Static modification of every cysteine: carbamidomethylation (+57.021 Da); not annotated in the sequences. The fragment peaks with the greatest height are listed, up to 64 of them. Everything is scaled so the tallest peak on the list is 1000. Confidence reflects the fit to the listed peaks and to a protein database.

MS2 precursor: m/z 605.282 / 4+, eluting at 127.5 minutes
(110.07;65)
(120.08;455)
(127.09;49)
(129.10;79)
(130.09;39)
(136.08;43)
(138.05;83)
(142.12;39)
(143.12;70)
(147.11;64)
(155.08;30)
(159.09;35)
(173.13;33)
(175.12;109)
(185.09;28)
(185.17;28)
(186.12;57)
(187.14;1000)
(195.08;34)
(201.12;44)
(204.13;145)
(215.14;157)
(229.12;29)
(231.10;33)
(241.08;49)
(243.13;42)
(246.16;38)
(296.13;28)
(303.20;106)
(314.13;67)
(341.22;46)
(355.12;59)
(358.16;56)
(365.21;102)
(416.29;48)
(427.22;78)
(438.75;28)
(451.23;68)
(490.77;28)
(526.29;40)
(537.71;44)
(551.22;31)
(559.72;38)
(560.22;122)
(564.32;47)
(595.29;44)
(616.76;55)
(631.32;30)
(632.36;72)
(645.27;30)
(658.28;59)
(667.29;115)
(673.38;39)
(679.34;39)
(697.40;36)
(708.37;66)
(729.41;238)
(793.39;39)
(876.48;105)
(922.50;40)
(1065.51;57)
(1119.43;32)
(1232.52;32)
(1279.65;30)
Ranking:
#1 GCATENACALYMTVFNNIQIK	uncertain
Interpreted peaks:
  120.08 immonium F
  129.10 y1-18
  130.09 y1-17
  136.08 immonium Y
  147.11 y1
  365.21 y6(2+)
  438.75 y7(2+)
  729.41 y6
  876.48 y7
  1065.51 y18(2+)

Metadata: The sample originates from Mus musculus. The proteins were cleaved with trypsin. Fragmentation by HCD; spectra measured on Orbitrap Exploris 480.